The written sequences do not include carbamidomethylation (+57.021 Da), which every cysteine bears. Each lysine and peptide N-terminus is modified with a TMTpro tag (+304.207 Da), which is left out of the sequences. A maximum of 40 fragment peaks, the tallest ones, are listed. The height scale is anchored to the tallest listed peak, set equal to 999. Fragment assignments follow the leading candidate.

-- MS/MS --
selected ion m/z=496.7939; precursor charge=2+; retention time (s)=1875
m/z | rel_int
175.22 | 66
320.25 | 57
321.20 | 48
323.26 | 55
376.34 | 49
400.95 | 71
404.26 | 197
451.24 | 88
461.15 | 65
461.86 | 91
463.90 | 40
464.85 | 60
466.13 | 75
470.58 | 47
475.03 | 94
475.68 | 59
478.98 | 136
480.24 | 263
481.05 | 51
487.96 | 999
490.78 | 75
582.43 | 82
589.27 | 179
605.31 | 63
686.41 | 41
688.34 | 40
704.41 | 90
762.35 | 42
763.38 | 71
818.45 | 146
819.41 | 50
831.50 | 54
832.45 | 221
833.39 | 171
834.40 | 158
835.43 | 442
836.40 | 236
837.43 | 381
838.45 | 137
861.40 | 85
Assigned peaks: {"175.22": "y1 +R", "589.27": "y6", "404.26": "b1 +V", "461.15": "b2 +G", "605.31": "b4 +GS", "704.41": "b5 +V", "818.45": "b6 +N", "686.41": "b5-H2O", "376.34": "a1", "487.96": "p-H2O²⁺", "819.41": "b6 M+1"}
Possible sequences: {"VGGSVNR": "80%"}

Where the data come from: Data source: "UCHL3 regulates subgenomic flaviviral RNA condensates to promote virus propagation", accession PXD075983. The sample originates from Homo sapiens. Sample details: strain: HEK293; material: streptavidin pulldown of cell lysate; extract: biotinylated proteins (BASU proximity labelling, streptavidin enrichment); mixed conditions: ZIKV sfRNA-BoxB or control RNA motif, Zika virus or mock infection. Digested with trypsin. The fragmentation method was CID, and the measurements were made on Q Exactive HF. The fragment scans are low resolution (about ±0.5 m/z).